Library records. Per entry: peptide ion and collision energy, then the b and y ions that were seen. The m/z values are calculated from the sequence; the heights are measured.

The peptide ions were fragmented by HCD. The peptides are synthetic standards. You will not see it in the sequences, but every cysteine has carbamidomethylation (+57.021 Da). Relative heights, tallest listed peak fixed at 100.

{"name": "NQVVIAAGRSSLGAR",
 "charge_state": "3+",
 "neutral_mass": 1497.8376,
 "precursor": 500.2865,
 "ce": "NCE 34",
 "mass_to_charge": [175.119,243.109,303.178,342.177,402.228,437.746,473.265,503.294,529.807,579.341,590.326,628.875,692.905],
 "int": [9,27,2,12,3,8,33,2,54,100,4,86,3],
 "assignment": ["y1","b2","y3","b3","y8(2+)","y9(2+)","y10(2+)","y5","y11(2+)","y12(2+)","y6","y13(2+)","y14(2+)"]}

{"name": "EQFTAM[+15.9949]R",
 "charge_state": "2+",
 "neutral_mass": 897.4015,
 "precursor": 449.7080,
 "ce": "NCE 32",
 "mass_to_charge": [175.119,247.623,258.108,321.157,322.154,393.191,494.239,641.308],
 "int": [23,6,20,5,25,69,100,86],
 "assignment": ["y1","y4(2+)","b2","y5(2+)","y2","y3","y4","y5"]}

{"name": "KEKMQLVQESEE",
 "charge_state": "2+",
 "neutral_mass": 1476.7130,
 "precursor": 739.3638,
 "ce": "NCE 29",
 "mass_to_charge": [148.060,258.145,277.103,364.135,379.715,386.240,429.249,493.178,493.279,517.280,557.800,601.316,621.236,645.339,665.837,720.305,758.423,833.389,857.491,961.447,985.550,1092.488,1114.593,1201.625,1220.583,1330.667,1349.625],
 "int": [62,15,35,44,4,23,6,23,15,19,30,32,47,35,49,11,49,5,100,2,37,1,32,15,5,1,1],
 "assignment": ["y1","b2","y2","y3","b6(2+)","b3","b7(2+)","y4","b8(2+)","b4","b9(2+)","b10(2+)","y5","b5","b11(2+)","y6","b6","y7","b7","y8","b8","y9","b9","b10","y10","b11","y11"]}

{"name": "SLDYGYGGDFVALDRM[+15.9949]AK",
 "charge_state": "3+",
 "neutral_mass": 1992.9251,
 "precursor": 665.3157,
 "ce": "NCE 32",
 "mass_to_charge": [147.113,201.123,218.150,316.150,365.185,410.721,460.255,479.214,521.286,533.789,536.235,591.303,619.814,636.313,648.324,729.856,749.397,758.367,820.435,839.898,888.898,897.412,919.503,1066.571,1181.598,1238.620,1295.641],
 "int": [17,86,5,96,4,2,4,2,22,13,4,5,11,16,62,34,20,100,46,44,7,58,19,14,4,6,15],
 "assignment": ["y1","b2","y2","b3","y3","y7(2+)","y8(2+)","b4","y4","y9(2+)","b5","y10(2+)","y11(2+)","y5","y12(2+)","y13(2+)","y6","y14(2+)","y7","y15(2+)","b16(2+)","y16(2+)","y8","y9","y10","y11","y12"]}

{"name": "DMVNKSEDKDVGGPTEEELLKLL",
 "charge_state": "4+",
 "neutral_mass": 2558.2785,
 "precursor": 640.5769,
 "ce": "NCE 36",
 "mass_to_charge": [132.102,243.686,245.186,247.075,300.228,346.143,373.281,459.210,460.186,486.365,524.242,525.244,581.756,588.281,599.449,631.290,675.313,688.312,699.398,728.492,787.362,804.356,851.883,857.534,916.404,919.383,980.926,1037.468,1094.010,1162.505],
 "int": [97,2,61,100,7,31,85,2,12,58,3,2,10,6,32,7,7,25,3,21,14,6,18,13,17,9,22,12,4,4],
 "assignment": ["y1","y4(2+)","y2","b2","y5(2+)","b3","y3","b13(3+)","b4","y4","b9(2+)","b15(3+)","b10(2+)","b5","y5","b11(2+)","b6","b13(2+)","y13(2+)","y6","b15(2+)","b7","b16(2+)","y7","b17(2+)","b8","b18(2+)","b19(2+)","b20(2+)","b10"]}

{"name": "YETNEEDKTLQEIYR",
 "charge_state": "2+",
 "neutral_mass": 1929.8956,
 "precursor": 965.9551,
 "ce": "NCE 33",
 "mass_to_charge": [175.119,293.113,338.182,394.161,451.266,508.204,525.801,580.309,583.314,637.246,647.836,708.367,712.357,766.289,769.378,819.902,821.452,884.423,922.499,1009.411,1050.594,1110.459,1165.621,1223.543,1294.664,1423.706,1480.644,1537.749,1638.797],
 "int": [33,59,31,13,32,6,4,34,4,15,6,45,8,2,22,69,59,17,100,4,58,6,53,4,45,24,2,13,14],
 "assignment": ["y1","b2","y2","b3","y3","b4","y8(2+)","y4","y9(2+)","b5","y10(2+)","y5","y11(2+)","b6","y12(2+)","y13(2+)","y6","y14(2+)","y7","b8","y8","b9","y9","b10","y10","y11","b12","y12","y13"]}

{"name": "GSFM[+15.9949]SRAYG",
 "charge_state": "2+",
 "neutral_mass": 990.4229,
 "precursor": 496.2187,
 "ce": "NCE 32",
 "mass_to_charge": [145.061,239.103,292.129,341.652,350.658,377.171,424.192,439.165,458.703,466.241,553.273,682.298,700.308,753.335,847.377],
 "int": [11,19,6,4,3,2,26,2,2,13,100,16,92,24,20],
 "assignment": ["b2","y2","b3","b6(2+)","y6(2+)","b7(2+)","y7(2+)","b4","b8(2+)","y4","y5","b6","y6","b7","y7"]}

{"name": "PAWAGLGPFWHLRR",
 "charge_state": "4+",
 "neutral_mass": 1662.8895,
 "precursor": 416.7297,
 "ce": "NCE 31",
 "mass_to_charge": [169.097,175.119,291.185,331.220,337.859,355.176,356.867,384.225,426.214,444.304,457.759,483.235,506.285,534.796,581.363,591.338,619.849,653.341,655.367,767.442],
 "int": [7,30,6,2,28,8,3,30,5,3,64,41,74,100,3,10,4,2,2,1],
 "assignment": ["b2","y1","y4(2+)","y2","y7(3+)","b3","y8(3+)","y5(2+)","b4","y3","y6(2+)","b5","y7(2+)","y8(2+)","y4","y9(2+)","y10(2+)","b7","y11(2+)","y5"]}